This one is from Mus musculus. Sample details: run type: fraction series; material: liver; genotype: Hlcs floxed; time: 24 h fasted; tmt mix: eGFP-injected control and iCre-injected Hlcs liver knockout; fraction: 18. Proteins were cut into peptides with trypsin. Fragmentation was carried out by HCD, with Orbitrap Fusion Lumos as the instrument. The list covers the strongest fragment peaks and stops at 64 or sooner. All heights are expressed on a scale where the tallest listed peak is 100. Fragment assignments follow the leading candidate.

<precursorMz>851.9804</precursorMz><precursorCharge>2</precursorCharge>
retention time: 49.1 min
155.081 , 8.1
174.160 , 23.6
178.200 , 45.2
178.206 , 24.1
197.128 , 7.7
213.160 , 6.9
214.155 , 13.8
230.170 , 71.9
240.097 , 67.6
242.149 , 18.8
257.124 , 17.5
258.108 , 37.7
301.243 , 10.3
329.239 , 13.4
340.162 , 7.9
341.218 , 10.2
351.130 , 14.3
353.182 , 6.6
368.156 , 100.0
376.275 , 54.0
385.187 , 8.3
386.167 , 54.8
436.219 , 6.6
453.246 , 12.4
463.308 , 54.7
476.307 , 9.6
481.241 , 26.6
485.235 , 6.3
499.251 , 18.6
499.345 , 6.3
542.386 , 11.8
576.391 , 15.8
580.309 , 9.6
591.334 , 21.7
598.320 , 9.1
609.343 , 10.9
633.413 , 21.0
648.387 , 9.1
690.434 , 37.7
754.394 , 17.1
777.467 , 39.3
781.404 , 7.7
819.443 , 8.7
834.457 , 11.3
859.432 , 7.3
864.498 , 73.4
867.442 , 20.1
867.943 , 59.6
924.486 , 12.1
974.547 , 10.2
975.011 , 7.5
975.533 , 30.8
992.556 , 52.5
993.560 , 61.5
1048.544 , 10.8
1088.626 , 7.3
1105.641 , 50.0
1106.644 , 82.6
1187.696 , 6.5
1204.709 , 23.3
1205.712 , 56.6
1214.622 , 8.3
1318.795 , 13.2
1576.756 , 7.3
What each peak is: 376.275 y1 +K[TMT6plex] | 463.308 y2 +S | 576.391 y3 +L | 633.413 y4 +G | 690.434 y5 +G | 777.467 y6 +S | 864.498 y7 +S | 992.556 y8 +Q | 1105.641 y9 +I | 1204.709 y10 +V | 258.108 b2 +EQ | 386.167 b3 +Q | 499.251 b4 +I | 598.320 b5 +V | 974.547 y8-H2O | 975.533 y8-NH3 | 240.097 b2-H2O | 368.156 b3-H2O | 481.241 b4-H2O | 580.309 b5-H2O | 213.160 int(IV) | 214.155 int(QI-CO) | 242.149 int(QI) | 257.124 int(QQ) | 341.218 int(QIV) | 230.170 cleaved tag | 993.560 y8+i
Proposed peptides:
1. EQQIVIQSSGGLSK[TMT6plex] [very strong]
Mods: a TMT 6/10/11-plex tag on K14
Calculated mass: 1701.9464 Da
Matched intensity: 62%
Bonds covered: 12 of 13
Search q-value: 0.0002
Protein: Stress-70 protein, mitochondrial (Hspa9, P38647)
Organism: Mus musculus
Precursor neutral mass: 1701.946 Da